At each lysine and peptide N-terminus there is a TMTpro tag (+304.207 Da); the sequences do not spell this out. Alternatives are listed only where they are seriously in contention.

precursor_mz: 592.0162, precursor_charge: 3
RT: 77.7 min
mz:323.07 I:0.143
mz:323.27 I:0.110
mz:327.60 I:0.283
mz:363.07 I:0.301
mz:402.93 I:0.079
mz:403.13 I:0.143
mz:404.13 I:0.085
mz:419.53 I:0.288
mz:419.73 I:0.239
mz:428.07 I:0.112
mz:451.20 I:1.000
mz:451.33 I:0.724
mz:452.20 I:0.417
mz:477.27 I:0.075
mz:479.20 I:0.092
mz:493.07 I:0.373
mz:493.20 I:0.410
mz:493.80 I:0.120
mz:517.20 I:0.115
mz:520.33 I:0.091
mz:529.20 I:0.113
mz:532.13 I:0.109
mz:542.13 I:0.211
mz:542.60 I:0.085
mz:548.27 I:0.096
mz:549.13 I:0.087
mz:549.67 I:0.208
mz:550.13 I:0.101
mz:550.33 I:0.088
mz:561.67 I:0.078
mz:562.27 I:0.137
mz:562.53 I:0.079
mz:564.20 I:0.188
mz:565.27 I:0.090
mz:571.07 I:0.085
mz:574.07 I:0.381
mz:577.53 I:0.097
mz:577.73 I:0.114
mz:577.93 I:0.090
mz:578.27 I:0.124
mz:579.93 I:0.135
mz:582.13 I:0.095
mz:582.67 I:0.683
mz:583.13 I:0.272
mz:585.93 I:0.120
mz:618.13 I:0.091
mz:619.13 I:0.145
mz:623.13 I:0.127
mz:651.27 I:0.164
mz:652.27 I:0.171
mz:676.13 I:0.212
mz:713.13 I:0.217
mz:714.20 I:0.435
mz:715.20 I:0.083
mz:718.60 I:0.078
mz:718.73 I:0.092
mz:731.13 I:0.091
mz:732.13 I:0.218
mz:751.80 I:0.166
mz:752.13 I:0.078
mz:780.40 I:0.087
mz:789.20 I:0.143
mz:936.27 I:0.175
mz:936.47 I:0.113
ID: VLHALFLFQEPR 0.99
PTMs: only the fixed ones
Formula: C79[13C]7H133N19[15N]2O19
Monoisotopic mass: 1773.0262 Da
Precursor mass error: +0.3 ppm
Intensity explained: 21%
Protein's organism: Homo sapiens
Precursor neutral mass: 1773.027 Da
Order taken from the database: V1-L2, Q9-E10, P11-R12
Ion assignments:
mz:323.07 I:0.143 ion:unknown
mz:323.27 I:0.110 ion:unknown
mz:327.60 I:0.283 ion:b3 2+
mz:363.07 I:0.301 ion:b4 2+
mz:402.93 I:0.079 ion:unknown
mz:403.13 I:0.143 ion:unknown
mz:404.13 I:0.085 ion:unknown
mz:419.53 I:0.288 ion:unknown
mz:419.73 I:0.239 ion:b5 2+ or y10 3+
mz:428.07 I:0.112 ion:unknown
mz:451.20 I:1.000 ion:unknown
mz:451.33 I:0.724 ion:unknown
mz:452.20 I:0.417 ion:unknown
mz:477.27 I:0.075 ion:unknown
mz:479.20 I:0.092 ion:unknown
mz:493.07 I:0.373 ion:unknown
mz:493.20 I:0.410 ion:b6 2+
mz:493.80 I:0.120 ion:unknown
mz:517.20 I:0.115 ion:b2
mz:520.33 I:0.091 ion:unknown
mz:529.20 I:0.113 ion:y4
mz:532.13 I:0.109 ion:unknown
mz:542.13 I:0.211 ion:unknown
mz:542.60 I:0.085 ion:unknown
mz:548.27 I:0.096 ion:unknown
mz:549.13 I:0.087 ion:unknown
mz:549.67 I:0.208 ion:b7 2+
mz:550.13 I:0.101 ion:unknown
mz:550.33 I:0.088 ion:unknown
mz:561.67 I:0.078 ion:unknown
mz:562.27 I:0.137 ion:unknown
mz:562.53 I:0.079 ion:unknown
mz:564.20 I:0.188 ion:unknown
mz:565.27 I:0.090 ion:unknown
mz:571.07 I:0.085 ion:unknown
mz:574.07 I:0.381 ion:unknown
mz:577.53 I:0.097 ion:unknown
mz:577.73 I:0.114 ion:unknown
mz:577.93 I:0.090 ion:unknown
mz:578.27 I:0.124 ion:unknown
mz:579.93 I:0.135 ion:unknown
mz:582.13 I:0.095 ion:unknown
mz:582.67 I:0.683 ion:unknown
mz:583.13 I:0.272 ion:unknown
mz:585.93 I:0.120 ion:unknown
mz:618.13 I:0.091 ion:unknown
mz:619.13 I:0.145 ion:unknown
mz:623.13 I:0.127 ion:b8 2+
mz:651.27 I:0.164 ion:unknown
mz:652.27 I:0.171 ion:unknown
mz:676.13 I:0.212 ion:y5
mz:713.13 I:0.217 ion:unknown
mz:714.20 I:0.435 ion:unknown
mz:715.20 I:0.083 ion:unknown
mz:718.60 I:0.078 ion:unknown
mz:718.73 I:0.092 ion:unknown
mz:731.13 I:0.091 ion:unknown
mz:732.13 I:0.218 ion:unknown
mz:751.80 I:0.166 ion:b10 2+
mz:752.13 I:0.078 ion:unknown
mz:780.40 I:0.087 ion:unknown
mz:789.20 I:0.143 ion:y6
mz:936.27 I:0.175 ion:y7
mz:936.47 I:0.113 ion:unknown

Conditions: The sample was sourced from Homo sapiens. Sample details: material: pluripotent stem cell chromatin; extract: anti-PCGF3+5 chromatin immunoprecipitation (RIME). Enzyme: trypsin. Setup: Orbitrap Fusion Lumos, CID. The fragment scans are low resolution (about ±0.5 m/z).